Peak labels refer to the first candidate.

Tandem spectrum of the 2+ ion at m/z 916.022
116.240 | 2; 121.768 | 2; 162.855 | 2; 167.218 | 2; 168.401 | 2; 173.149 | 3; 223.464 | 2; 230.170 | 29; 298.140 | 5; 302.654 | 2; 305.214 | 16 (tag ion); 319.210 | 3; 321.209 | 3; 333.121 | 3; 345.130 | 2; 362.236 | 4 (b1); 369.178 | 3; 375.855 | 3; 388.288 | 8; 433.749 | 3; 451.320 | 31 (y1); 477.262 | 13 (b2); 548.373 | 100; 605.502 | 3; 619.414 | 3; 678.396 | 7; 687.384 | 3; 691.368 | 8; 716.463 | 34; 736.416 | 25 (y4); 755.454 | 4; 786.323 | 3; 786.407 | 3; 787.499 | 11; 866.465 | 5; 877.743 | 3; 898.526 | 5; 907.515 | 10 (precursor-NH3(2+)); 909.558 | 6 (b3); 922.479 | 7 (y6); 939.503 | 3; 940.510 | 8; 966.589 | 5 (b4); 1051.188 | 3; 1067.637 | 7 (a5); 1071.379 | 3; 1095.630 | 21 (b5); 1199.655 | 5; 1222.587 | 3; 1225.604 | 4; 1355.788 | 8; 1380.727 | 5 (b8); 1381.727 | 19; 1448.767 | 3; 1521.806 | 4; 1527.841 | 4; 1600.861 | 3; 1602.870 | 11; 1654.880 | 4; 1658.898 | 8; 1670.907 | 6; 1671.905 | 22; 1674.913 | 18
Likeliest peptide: [TMTpro]-GDK[TMTpro]GEP[Oxidation]GDK[TMTpro] [moderate, 70%]
Measured neutral mass: 1830.029 Da

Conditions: Sample organism: Mus musculus. Experimental condition: strain: C57BL/6J; genotype: wild type; mixed in run: ages 6, 15, 24 and 30 months. Peptides were generated by digestion with trypsin. Instrument for these spectra: Orbitrap Fusion Lumos.